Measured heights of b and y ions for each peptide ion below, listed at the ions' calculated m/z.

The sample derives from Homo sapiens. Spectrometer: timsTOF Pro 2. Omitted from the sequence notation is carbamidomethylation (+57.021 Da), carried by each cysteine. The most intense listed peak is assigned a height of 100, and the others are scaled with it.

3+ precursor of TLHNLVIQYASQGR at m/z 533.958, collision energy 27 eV
290.166 39 b5++
352.198 22 b3+
360.199 30 y3+
396.242 24 b7++
405.199 31 y7++
447.231 45 y4+
460.272 27 b8++
461.741 10 y8++
466.241 44 b4+
518.268 65 y5+
541.803 35 b9++
579.325 37 b5+
678.393 100 b6+
681.331 77 y6+
791.477 32 b7+
809.390 42 y7+
919.536 34 b8+
922.474 30 y8+
1082.599 17 b9+

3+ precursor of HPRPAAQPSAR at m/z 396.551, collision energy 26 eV
333.188 23 y3+
379.706 41 b7++
430.241 58 y4+
525.794 100 y10++
558.299 3 y5+
629.337 8 y6+
630.347 9 b6+
758.406 8 b7+
797.426 26 y8+

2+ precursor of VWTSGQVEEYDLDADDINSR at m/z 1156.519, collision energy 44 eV
376.194 53 y3+
387.203 49 b3+
474.235 34 b4+
489.278 26 y4+
531.256 46 b5+
604.305 49 y5+
659.315 54 b6+
719.332 46 y6+
758.383 21 b7+
790.369 75 y7+
887.426 31 b8+
905.396 100 y8+
1016.468 24 b9+
1018.480 16 y9+
1133.507 24 y10+
1179.532 39 b10+
1294.559 16 b11+
1296.570 33 y11+
1407.643 17 b12+
1425.613 39 y12+
1554.655 36 y13+

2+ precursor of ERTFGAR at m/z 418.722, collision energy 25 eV
286.151 73 b2+
303.178 76 y3+
450.246 62 y4+
534.267 100 b4+
551.294 48 y5+
662.326 66 b6+

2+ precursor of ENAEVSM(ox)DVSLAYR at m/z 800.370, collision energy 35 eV
315.130 72 b3+
409.219 100 y3+
543.241 76 b5+
609.336 87 y5+
708.404 51 y6+
777.308 58 b7+
970.466 75 y8+
1057.498 49 y9+
1156.567 22 y10+

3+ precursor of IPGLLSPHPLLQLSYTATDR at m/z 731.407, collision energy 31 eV
381.250 44 b4+
456.769 70 b9++
462.231 47 y4+
494.334 45 b5+
513.311 50 b10++
527.762 100 y9++
563.278 31 y5+
569.853 76 b11++
581.366 39 b6+
633.882 44 b12++
689.372 73 y12++
690.424 61 b13++
726.342 48 y6+
733.940 26 b14++
806.428 59 y14++
813.374 73 y7+
815.472 93 b15++
815.477 63 b8+
849.944 45 y15++
865.996 42 b16++
906.486 46 y16++
926.458 52 y8+
963.028 46 y17++
991.539 34 y18++
1025.614 9 b10+
1040.065 46 y19++
1054.516 38 y9+
1167.600 65 y10+
1377.737 29 y12+